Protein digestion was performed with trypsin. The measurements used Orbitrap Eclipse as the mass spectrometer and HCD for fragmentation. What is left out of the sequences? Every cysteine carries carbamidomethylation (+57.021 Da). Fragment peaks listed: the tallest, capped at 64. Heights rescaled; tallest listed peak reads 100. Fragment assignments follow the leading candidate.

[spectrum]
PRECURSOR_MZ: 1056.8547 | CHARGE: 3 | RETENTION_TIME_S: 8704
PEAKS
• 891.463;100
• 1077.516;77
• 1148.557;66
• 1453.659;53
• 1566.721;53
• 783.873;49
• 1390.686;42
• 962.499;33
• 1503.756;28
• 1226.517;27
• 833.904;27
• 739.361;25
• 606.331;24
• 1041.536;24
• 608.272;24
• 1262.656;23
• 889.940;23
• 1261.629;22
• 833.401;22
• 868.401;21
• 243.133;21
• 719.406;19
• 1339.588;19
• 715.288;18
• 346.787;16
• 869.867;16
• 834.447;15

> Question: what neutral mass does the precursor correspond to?
Mass (neutral) 3167.542 Da, computed as (m/z − 1.00728) × 3.

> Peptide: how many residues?
The peptide has 28 residues.

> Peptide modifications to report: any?
No modification to report.

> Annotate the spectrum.
y5+ at 606.331, y6+ at 719.406, y7+ at 834.447, y8+ at 891.463, y9+ at 962.499, y10+ at 1077.516, y11+ at 1148.557, y12+ at 1261.629, y13+ at 1390.686, y14+ at 1503.756, b6+ at 739.361, b7+ at 868.401, b10+ at 1226.517, b11+ at 1339.588, b12+ at 1453.659, b13+ at 1566.721, b5-H2O+ at 608.272, IE internal at 243.133

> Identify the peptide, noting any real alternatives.
YLDSFIEDNELNIVLELADAGDLSQMIK
How sure: 0.99

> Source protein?
NEK6-subfamily protein kinase (Nek6, G3I9D2), residues 108 to 135.

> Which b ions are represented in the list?
b6, b7, b10, b11, b12 and b13.

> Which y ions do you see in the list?
y5, y6, y7, y8, y9, y10, y11, y12, y13 and y14.

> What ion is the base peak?
The signal at m/z 891.463 is annotated y8+: the last 8 residues (GDLSQMIK), charge 1+.